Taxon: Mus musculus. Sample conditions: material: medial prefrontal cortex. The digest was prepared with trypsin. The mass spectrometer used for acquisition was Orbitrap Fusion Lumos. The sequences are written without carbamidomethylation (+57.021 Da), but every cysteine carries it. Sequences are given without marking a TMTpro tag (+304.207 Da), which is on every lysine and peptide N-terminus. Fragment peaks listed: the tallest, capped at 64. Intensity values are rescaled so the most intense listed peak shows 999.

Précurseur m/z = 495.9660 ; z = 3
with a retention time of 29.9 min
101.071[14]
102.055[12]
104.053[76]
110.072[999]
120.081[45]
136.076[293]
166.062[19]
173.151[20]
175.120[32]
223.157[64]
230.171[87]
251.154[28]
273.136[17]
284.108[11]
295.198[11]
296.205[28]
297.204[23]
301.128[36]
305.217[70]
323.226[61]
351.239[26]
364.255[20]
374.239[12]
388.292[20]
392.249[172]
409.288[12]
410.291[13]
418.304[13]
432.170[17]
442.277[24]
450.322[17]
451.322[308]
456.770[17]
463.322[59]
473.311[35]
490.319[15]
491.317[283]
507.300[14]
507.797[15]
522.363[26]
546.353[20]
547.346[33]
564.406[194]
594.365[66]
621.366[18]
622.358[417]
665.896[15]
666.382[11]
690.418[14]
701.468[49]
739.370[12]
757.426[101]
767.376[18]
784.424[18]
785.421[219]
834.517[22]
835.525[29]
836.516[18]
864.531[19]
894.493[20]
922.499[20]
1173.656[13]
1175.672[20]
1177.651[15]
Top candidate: SVMYHIK - 0.99
Modifications: only the fixed ones
Theoretical neutral mass: 1484.8671 Da
Precursor error: +6.1 ppm
Share of listed intensity explained: 80%
Bonds covered: 6 of 6
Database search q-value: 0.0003
From protein: Astrotactin-1 (Astn1, Q61137)
Neutral mass: 1484.876 Da
Peak labels:
101.071[14] "unassigned"
102.055[12] "unassigned"
104.053[76] "imm M"
110.072[999] "imm H"
120.081[45] "unassigned"
136.076[293] "imm Y"
166.062[19] "unassigned"
173.151[20] "unassigned"
175.120[32] "unassigned"
223.157[64] "int. HI-CO"
230.171[87] "unassigned"
251.154[28] "int. HI"
273.136[17] "int. YH-CO"
284.108[11] "unassigned"
295.198[11] "unassigned"
296.205[28] "unassigned"
297.204[23] "unassigned"
301.128[36] "int. YH"
305.217[70] "tag ion"
323.226[61] "unassigned"
351.239[26] "y3(2+)"
364.255[20] "a1"
374.239[12] "unassigned"
388.292[20] "unassigned"
392.249[172] "b1"
409.288[12] "unassigned"
410.291[13] "unassigned"
418.304[13] "unassigned"
432.170[17] "int. MYH"
442.277[24] "unassigned"
450.322[17] "unassigned"
451.322[308] "y1"
456.770[17] "unassigned"
463.322[59] "a2"
473.311[35] "b2-H2O"
490.319[15] "unassigned"
491.317[283] "b2"
507.300[14] "unassigned"
507.797[15] "unassigned"
522.363[26] "unassigned"
546.353[20] "unassigned"
547.346[33] "unassigned"
564.406[194] "y2"
594.365[66] "a3"
621.366[18] "unassigned"
622.358[417] "b3"
665.896[15] "unassigned"
666.382[11] "unassigned"
690.418[14] "unassigned"
701.468[49] "y3"
739.370[12] "unassigned"
757.426[101] "a4"
767.376[18] "unassigned"
784.424[18] "unassigned"
785.421[219] "b4"
834.517[22] "unassigned"
835.525[29] "unassigned"
836.516[18] "unassigned"
864.531[19] "y4"
894.493[20] "unassigned"
922.499[20] "unassigned"
1173.656[13] "unassigned"
1175.672[20] "unassigned"
1177.651[15] "unassigned"